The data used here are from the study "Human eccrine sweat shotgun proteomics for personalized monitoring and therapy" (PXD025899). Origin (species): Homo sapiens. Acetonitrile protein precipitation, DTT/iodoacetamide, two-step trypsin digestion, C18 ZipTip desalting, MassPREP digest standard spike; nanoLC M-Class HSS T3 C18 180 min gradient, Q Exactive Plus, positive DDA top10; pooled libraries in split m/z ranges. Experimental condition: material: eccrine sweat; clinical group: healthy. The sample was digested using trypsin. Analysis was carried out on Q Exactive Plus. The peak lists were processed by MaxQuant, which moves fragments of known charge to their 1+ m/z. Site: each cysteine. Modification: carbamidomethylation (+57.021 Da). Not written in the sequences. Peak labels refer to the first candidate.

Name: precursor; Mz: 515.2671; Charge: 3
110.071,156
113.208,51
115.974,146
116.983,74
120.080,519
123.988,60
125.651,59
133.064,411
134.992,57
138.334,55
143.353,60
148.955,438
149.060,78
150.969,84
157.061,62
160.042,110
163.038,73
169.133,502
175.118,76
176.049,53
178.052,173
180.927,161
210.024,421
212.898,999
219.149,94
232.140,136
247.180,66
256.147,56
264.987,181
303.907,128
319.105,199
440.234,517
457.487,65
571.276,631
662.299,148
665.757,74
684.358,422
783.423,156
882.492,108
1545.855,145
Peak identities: 175.118: y1, 232.140: y2, 440.234: y4, 571.276: y5, 684.358: y6, 783.423: y7, 882.492: y8, 662.299: b6, 169.133: a2, 319.105: SCA internal, 110.071: imm. H, 120.080: imm. F
Candidates, best first:
- PVSCAFVVLMAHGR - 99%
Modified residues: only the fixed ones; Formula: C68H110N20O17S2; Monoisotopic mass: 1542.7799 Da; Precursor error: -0.3 ppm; Matched intensity: 45%; Bonds covered: 7 of 13; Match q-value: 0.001; Protein match: Caspase-14 (CASP14, P31944); Protein positions: 78-91; Taxon: Homo sapiens; Peptide ends: one end was not made by the enzyme; Order taken from the database: P1-F6, A11-H12